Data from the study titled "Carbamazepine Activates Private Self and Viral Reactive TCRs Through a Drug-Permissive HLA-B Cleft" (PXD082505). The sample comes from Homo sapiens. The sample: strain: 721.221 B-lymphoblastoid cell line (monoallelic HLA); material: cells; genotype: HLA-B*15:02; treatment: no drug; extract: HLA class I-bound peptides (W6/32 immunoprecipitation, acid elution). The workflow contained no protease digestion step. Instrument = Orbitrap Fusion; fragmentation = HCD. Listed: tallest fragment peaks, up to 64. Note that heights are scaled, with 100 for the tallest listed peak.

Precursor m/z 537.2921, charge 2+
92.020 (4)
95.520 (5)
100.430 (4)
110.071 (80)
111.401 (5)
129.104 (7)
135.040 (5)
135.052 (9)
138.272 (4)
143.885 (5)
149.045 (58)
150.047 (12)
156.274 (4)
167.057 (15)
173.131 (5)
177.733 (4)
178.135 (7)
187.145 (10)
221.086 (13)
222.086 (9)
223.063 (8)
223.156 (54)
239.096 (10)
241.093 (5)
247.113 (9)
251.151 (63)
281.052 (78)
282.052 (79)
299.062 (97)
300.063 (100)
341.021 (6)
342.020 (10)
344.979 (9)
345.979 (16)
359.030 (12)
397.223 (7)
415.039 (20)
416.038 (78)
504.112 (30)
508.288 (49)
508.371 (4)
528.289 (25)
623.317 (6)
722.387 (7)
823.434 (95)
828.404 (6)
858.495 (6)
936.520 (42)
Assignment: HLTVDARVY
Confidence in the match: very high, 99%
Modified residues: none; Backbone bonds with an ion: 6 of 8; From protein: ADP-sugar pyrophosphatase (NUDT5, Q9UKK9); Residues: 190-198; Organism: Homo sapiens; Observed mass: 1072.570 Da
Annotation: 508.288 [y4]; 623.317 [y5]; 722.387 [y6]; 823.434 [y7]; 936.520 [y8]; 251.151 [b2]; 397.223 [b7^2]; 223.156 [a2]; 528.289 [parent-H2O^2]; 110.071 [immonium H]